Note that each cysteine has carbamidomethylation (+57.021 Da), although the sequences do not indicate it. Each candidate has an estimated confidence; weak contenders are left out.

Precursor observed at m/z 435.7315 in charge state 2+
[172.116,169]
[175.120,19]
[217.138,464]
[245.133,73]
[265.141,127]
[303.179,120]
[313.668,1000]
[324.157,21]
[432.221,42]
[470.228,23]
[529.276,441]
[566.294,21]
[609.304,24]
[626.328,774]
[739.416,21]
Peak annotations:
175.12 y1 +R
303.18 y2 +Q
432.22 y3 +E
529.28 y4 +P
265.14 y4++
626.33 y5 +P
313.67 y5++
739.42 y6 +L
245.13 b2 +ML
609.30 y5-NH3
217.14 a2
324.16 internal PPE
Plausible peptides:
  MLPPEQR - 0.99
Modifications: none
Formula: C37H63N11O11S
Calculated mass: 869.4429 Da
Precursor mass error: +6.3 ppm
Intensity explained: 94%
Observed mass: 869.448 Da
Order not shown by the fragments: none

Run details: Sample organism: Homo sapiens. Method used for fragmentation: HCD.